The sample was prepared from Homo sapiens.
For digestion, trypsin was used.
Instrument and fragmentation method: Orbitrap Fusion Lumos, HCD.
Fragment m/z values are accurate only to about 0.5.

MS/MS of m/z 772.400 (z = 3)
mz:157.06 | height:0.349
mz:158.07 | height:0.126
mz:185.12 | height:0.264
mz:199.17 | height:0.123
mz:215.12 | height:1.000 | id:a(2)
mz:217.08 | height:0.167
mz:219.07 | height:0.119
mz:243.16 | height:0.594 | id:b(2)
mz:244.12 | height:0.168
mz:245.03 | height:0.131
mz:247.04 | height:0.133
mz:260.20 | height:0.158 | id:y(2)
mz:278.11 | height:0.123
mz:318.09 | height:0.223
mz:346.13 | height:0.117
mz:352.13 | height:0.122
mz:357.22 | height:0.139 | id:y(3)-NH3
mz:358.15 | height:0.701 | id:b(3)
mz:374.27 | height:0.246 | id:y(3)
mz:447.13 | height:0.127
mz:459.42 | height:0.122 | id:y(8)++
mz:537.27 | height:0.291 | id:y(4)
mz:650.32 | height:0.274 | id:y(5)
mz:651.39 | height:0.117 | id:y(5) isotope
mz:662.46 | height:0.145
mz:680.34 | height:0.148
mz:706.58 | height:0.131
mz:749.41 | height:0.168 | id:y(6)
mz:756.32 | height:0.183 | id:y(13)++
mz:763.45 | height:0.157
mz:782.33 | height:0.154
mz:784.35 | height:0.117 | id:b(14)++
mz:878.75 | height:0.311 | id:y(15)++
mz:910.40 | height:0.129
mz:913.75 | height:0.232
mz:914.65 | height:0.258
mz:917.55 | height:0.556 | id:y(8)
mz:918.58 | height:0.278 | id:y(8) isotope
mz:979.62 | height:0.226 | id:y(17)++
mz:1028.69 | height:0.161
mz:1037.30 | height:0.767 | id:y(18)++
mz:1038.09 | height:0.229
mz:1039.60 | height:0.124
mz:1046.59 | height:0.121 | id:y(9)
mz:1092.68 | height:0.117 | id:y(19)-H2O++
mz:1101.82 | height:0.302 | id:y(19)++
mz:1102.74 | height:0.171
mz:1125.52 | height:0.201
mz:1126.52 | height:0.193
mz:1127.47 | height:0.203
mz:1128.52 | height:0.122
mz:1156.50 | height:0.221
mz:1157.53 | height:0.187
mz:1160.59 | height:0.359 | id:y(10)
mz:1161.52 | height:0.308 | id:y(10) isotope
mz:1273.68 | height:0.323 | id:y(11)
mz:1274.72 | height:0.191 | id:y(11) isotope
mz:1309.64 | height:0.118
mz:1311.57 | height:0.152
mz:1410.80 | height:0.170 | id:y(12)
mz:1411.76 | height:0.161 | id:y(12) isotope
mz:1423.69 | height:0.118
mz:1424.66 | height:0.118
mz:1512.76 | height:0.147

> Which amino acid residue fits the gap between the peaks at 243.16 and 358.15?
That is a gap of 114.99, so it matches aspartate (D) (residue mass 115.03).

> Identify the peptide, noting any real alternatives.
IEDMAMLTHLNEPAVLYNLK
Posterior probability: 0.99